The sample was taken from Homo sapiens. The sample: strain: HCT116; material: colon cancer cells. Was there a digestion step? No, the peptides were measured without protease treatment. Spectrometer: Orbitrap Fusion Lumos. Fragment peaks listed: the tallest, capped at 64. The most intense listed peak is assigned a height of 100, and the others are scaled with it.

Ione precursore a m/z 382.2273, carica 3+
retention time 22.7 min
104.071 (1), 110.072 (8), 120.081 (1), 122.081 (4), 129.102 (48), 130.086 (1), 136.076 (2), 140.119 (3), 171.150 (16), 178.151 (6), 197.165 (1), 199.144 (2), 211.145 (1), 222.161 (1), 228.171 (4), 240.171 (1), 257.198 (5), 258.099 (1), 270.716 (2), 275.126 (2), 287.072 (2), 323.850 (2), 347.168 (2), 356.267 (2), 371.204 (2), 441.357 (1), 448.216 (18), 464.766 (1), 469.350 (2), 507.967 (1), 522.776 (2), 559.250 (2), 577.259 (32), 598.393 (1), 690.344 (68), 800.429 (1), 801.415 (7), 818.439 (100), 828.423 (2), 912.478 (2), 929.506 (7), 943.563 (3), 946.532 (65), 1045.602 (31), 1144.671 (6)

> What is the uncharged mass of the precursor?
Evaluating 3 × (m/z − 1.00728) gives 1143.660 Da.

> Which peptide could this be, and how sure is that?
VVKKIETRDG, high

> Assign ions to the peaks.
a2 171.150
b2 199.144
b4^2 228.171
internal KK 257.198
y3 347.168
internal VKK 356.267
y4 448.216
y8-H2O^2 464.766
internal VKKI 469.350
y5-H2O 559.250
y5 577.259
y6 690.344
y7-H2O 800.429
y7-NH3 801.415
y7 818.439
y8-NH3 929.506
y8 946.532
y9 1045.602
prec 1144.671

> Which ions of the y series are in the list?
y3, y4, y5, y6, y7, y8 and y9.